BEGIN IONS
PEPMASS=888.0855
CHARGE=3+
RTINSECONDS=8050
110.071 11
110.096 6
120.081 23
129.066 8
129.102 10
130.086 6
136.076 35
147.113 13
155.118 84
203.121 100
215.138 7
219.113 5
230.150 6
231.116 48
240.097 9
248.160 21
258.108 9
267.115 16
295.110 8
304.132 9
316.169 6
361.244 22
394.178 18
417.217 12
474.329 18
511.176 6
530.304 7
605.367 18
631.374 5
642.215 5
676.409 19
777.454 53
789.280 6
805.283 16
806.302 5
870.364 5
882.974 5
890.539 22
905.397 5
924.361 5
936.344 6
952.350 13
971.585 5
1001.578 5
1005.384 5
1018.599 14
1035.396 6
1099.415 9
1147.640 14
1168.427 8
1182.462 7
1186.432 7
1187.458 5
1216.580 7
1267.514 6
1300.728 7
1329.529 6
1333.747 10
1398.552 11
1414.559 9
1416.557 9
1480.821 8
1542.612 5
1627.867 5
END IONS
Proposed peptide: VMYMDEEHFFSVEQITAMLLTK
Assignment confidence: highly likely, 90%
Other candidates: -
Modified residues: none | Molecular formula: C120H184N26O36S3 | Monoisotopic mass: 2661.2529 Da | Error: -6.8 ppm | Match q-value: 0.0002 | From protein: Heat shock protein 105 kDa (Hsph1, Q61699) | Location: 103-124
Ions assigned: 110.071 is Imm-H, 120.081 is Imm-F, 129.102 is y_1-H2O, 130.086 is y_1-NH3, 136.076 is Imm-Y, 147.113 is y_1, 203.121 is a_2, 215.138 is internal IT, 230.150 is y_2-H2O, 231.116 is b_2, 240.097 is internal EQ-H2O, 248.160 is y_2, 258.108 is internal EQ, 267.115 is internal MY-CO, 295.110 is internal MY, 304.132 is internal TAM, 316.169 is internal AML, 361.244 is y_3, 394.178 is b_3, 417.217 is internal ITAM, 474.329 is y_4, 511.176 is internal DEEH, 605.367 is y_5, 676.409 is y_6, 777.454 is y_7, 882.974 is y_15++, 890.539 is y_8, 1001.578 is y_9-NH3, 1018.599 is y_9, 1035.396 is b_8, 1147.640 is y_10, 1182.462 is b_9, 1216.580 is y_20++, 1329.529 is b_10, 1333.747 is y_12, 1398.552 is b_11-H2O, 1416.557 is b_11, 1480.821 is y_13, 1627.867 is y_14

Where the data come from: The sample analysed here came from Mus musculus. Digestion enzyme: trypsin. Run on Orbitrap Exploris 480, fragmented with HCD.